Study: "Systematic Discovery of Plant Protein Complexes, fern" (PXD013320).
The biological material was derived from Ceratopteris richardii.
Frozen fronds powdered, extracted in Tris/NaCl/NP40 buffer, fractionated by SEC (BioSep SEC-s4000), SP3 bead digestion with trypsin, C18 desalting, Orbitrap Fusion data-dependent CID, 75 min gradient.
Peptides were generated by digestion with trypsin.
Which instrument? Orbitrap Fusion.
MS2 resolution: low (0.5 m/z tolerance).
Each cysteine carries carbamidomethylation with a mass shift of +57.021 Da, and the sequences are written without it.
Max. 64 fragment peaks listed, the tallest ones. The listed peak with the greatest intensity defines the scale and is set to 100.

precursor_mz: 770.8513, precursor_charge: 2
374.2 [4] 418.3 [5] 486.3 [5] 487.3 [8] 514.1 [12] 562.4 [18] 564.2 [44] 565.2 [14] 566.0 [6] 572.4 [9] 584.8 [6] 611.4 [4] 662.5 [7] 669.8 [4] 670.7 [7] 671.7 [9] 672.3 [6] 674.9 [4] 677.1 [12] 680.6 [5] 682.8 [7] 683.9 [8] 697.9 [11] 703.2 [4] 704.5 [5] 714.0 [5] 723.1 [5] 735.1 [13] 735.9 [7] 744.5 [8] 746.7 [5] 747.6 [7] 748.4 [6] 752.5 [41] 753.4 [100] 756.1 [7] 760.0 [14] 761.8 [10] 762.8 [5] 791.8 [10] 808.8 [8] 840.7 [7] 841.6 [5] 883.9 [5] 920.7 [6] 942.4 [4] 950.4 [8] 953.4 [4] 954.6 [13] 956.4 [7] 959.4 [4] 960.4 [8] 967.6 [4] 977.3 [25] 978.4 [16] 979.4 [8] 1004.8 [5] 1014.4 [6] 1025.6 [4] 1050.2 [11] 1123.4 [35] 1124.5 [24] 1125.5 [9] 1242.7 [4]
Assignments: 564.2 = y4; 514.1 = y8++; 1123.4 = y9 +P; 562.4 = y9++; 669.8 = y11++ +SQ; 977.3 = b9; 959.4 = b9-H2O; 761.8 = precursor-H2O++; 565.2 = y4 M+1; 978.4 = b9 M+1; 1124.5 = y9 M+1
Top candidate: DSSQPGEYIPYER, probability 99%
Mods: none; Calculated mass: 1539.6842 Da; Error: +2.5 ppm; Intensity explained: 30%; Protein match: HP domain-containing protein (KP509_04G056400, A0A8T2UX50); Position in protein: 550-562; Taxon: Ceratopteris richardii